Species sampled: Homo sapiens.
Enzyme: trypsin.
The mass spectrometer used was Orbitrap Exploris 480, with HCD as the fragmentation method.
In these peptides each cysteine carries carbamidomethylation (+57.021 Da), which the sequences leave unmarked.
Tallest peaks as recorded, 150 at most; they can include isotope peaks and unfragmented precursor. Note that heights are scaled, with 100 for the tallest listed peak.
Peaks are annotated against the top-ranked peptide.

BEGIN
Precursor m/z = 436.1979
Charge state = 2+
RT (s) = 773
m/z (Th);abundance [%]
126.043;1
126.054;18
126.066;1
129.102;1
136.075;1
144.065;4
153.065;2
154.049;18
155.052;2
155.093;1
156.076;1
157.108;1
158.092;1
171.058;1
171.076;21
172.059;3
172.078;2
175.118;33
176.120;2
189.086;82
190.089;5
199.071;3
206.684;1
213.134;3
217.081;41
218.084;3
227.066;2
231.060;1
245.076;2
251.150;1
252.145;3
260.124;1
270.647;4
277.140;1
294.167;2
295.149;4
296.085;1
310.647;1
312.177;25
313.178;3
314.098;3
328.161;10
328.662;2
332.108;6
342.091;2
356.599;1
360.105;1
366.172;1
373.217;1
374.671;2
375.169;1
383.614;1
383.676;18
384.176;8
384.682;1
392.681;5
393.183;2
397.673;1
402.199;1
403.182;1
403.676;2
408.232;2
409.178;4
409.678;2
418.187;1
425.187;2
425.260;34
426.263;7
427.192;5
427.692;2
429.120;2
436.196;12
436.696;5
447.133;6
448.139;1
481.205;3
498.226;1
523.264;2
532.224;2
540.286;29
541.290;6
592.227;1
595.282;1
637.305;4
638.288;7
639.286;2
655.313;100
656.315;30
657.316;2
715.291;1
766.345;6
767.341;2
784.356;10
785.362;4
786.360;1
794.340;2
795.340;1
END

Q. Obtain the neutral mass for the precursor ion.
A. Applying (m/z − 1.00728) × 2 yields 870.381 Da.

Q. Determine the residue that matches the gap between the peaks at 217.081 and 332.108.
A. The residue matching the gap of 115.027 is aspartate (D), residue mass 115.027.

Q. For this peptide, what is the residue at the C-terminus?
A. It is arginine (R).

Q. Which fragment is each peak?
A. y1 at 175.118, y2 at 312.177, y3 at 425.260, y4 at 540.286, y4^2+ at 270.647, y5 at 655.313, y5^2+ at 328.161, y6 at 784.356, y6^2+ at 392.681, b2 at 217.081, b3 at 332.108, b4 at 447.133, y1-H2O at 157.108, y1-NH3 at 158.092, y2-H2O at 294.167, y2-NH3 at 295.149, y3-NH3 at 408.232, y4-NH3 at 523.264, y5-H2O at 637.305, y5-NH3 at 638.288, y6-H2O at 766.345, y6-H2O^2+ at 383.676, b2-H2O at 199.071, b3-H2O at 314.098, b4-H2O at 429.120, a2 at 189.086, p-H2O^2+ at 427.192, p^2+ at 436.196, internal ED-H2O at 227.066, internal DD at 231.060, internal ED at 245.076, internal IH at 251.150, internal EDD-H2O at 342.091, internal EDD at 360.105, internal DDIH at 481.205, y1 13C at 176.120, a2 13C at 190.089, b2 13C at 218.084, y2 13C at 313.178, y5^2+ 13C at 328.662, y6-H2O^2+ 13C at 384.176, y6-H2O^2+ 13C2 at 384.682, y6^2+ 13C at 393.183, y3 13C at 426.263, p-H2O^2+ 13C at 427.692, p^2+ 13C at 436.696, b4 13C at 448.139, y4 13C at 541.290, y5-NH3 13C at 639.286, y5 13C at 656.315, y5 13C2 at 657.316, y6 13C at 785.362, y6 13C2 at 786.360

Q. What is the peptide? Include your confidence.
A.
1. SEDDIHR: firm

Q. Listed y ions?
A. y1, y2, y3, y4, y5 and y6.

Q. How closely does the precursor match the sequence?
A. With a calculated m/z of 436.1989, the error comes to -2.2 ppm.

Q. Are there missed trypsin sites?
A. None.